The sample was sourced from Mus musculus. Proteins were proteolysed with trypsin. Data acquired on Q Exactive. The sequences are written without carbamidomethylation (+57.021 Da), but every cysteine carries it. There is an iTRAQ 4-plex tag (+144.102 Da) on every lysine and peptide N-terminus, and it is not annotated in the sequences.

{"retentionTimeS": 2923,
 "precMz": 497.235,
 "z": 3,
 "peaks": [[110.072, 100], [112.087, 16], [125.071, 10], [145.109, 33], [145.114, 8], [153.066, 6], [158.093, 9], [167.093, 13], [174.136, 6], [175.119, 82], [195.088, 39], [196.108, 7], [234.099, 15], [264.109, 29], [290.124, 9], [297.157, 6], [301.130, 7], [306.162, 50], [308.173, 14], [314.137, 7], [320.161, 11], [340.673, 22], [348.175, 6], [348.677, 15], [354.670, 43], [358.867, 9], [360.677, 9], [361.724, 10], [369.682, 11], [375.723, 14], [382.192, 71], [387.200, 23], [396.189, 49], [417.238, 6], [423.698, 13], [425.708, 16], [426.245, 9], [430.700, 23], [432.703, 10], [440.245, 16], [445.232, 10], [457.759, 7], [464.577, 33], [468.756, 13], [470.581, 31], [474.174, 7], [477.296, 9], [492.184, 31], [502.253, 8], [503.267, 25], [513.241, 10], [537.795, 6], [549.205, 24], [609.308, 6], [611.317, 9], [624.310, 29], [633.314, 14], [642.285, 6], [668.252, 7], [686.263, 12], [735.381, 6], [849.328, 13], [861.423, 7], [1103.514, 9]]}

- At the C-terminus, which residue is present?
  Arginine (R)

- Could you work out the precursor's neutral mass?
  M = (m/z − 1.00728) × 3 = 1488.683 Da.

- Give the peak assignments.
  m/z 175.119: y(1)
m/z 387.200: y(3)
m/z 375.723: b(4)++
m/z 440.245: b(5)++
m/z 468.756: b(6)++
m/z 158.093: y(1)-NH3
m/z 513.241: y(5)-H3PO4
m/z 642.285: y(6)-H3PO4
m/z 503.267: b(7)-H3PO4++
m/z 609.308: b(9)-H3PO4++
m/z 174.136: a(1)
m/z 464.577: precursor-H3PO4+++
m/z 112.087: immonium R-NH3
m/z 145.109: tag ion

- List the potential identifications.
  GFKEEGS[+79.9663]PDR (confidence 99%)

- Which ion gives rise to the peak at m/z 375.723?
  m/z: 375.723 | Ion: b(4)++ | Description: the first 4 residues (GFKE), charge 2+

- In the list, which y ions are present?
  y1 and y3.